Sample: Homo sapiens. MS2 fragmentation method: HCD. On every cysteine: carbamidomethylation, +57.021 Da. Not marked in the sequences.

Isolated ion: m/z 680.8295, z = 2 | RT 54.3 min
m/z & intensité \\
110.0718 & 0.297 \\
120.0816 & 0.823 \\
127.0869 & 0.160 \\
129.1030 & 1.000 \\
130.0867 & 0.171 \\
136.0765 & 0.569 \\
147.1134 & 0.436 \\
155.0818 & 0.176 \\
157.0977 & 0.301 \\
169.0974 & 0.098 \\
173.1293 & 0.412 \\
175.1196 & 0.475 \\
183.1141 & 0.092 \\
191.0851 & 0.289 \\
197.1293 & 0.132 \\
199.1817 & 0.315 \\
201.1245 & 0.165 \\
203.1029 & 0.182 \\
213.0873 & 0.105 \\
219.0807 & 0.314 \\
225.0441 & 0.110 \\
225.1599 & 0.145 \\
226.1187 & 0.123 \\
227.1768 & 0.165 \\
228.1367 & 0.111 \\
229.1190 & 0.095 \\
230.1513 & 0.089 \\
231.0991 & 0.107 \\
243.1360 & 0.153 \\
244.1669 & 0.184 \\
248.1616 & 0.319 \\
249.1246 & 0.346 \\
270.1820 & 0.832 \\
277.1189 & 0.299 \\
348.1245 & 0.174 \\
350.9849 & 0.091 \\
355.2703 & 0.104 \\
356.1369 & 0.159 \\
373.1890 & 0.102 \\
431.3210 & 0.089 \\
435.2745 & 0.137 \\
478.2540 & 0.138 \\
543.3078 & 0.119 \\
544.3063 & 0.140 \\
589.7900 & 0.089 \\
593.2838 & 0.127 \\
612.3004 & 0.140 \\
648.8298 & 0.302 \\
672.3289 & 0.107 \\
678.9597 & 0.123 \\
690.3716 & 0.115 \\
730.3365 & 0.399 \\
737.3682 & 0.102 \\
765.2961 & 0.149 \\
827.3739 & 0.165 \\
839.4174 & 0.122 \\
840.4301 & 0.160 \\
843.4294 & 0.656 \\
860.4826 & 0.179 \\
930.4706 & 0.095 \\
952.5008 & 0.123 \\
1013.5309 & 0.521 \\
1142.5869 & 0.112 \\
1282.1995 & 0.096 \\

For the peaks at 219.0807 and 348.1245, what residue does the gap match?
Between the peaks lies a gap of 129.0438, matching glutamate (E), for which the residue mass is 129.0426.

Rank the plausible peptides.
1. M[Oxidation]AEGIIHDTETK, very strong, 99%

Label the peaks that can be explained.
mz,ion
147.1134,y1
248.1616,y2
478.2540,y4
593.2838,y5
730.3365,y6
843.4294,y7
1013.5309,y9
219.0807,b2
348.1245,b3
129.1030,y1-H2O
130.0867,y1-NH3
230.1513,y2-H2O
155.0818,b2-CH4SO
191.0851,a2
648.8298,precursor-CH4SO++
110.0718,immonium H